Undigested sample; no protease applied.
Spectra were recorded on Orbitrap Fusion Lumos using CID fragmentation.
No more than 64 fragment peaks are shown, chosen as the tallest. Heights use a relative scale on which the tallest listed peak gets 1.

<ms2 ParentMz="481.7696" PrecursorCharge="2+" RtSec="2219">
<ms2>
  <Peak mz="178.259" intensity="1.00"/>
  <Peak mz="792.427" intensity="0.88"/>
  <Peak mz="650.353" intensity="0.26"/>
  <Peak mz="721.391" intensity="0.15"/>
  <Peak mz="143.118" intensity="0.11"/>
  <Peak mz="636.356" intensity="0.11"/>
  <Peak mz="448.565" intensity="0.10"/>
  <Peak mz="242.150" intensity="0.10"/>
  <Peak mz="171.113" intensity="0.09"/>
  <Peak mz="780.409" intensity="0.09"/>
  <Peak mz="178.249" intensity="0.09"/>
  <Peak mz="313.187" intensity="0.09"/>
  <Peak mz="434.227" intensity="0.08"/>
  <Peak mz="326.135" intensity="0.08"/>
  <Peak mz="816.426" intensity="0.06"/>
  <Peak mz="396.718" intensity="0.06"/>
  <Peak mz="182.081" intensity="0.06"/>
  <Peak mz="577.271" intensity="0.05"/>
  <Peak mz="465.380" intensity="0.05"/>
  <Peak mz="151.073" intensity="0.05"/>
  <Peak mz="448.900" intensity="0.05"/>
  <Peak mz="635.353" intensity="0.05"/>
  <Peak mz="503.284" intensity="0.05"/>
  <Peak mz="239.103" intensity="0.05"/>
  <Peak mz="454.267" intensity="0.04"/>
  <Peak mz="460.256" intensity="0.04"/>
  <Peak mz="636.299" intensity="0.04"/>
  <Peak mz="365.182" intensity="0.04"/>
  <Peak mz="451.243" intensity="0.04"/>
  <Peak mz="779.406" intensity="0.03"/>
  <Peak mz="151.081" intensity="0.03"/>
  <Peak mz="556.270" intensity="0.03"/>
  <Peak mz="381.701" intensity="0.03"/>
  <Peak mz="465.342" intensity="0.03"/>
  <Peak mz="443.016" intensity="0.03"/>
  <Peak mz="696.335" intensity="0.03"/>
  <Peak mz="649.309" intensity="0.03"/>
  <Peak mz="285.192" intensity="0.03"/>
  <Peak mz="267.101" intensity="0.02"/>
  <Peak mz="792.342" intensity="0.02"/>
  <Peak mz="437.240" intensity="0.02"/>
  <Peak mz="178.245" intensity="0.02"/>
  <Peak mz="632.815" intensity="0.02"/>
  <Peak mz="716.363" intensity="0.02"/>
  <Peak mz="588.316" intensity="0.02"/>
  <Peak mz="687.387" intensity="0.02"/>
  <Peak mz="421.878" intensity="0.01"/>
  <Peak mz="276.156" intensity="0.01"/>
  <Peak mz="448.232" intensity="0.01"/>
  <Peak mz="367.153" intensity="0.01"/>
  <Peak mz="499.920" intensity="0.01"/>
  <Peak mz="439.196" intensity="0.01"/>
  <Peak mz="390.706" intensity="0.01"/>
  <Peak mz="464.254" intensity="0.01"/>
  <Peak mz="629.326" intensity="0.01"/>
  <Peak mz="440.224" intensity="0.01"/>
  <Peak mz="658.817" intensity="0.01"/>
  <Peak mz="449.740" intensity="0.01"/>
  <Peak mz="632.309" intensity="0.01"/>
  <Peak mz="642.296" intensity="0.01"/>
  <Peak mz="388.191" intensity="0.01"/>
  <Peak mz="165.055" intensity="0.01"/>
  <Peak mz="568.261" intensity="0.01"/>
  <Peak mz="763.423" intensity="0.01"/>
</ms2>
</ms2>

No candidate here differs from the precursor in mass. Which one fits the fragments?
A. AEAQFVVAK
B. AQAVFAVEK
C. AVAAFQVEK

Candidate C.

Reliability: 99%
Labelled peaks: 143.118 [a2], 171.113 [b2], 242.150 [b3], 276.156 [y2], 285.192 [a4], 313.187 [b4], 396.718 [y7^2+], 460.256 [b5], 503.284 [y4], 588.316 [b6], 650.353 [y5], 687.387 [b7], 721.391 [y6], 792.427 [y7], 816.426 [b8]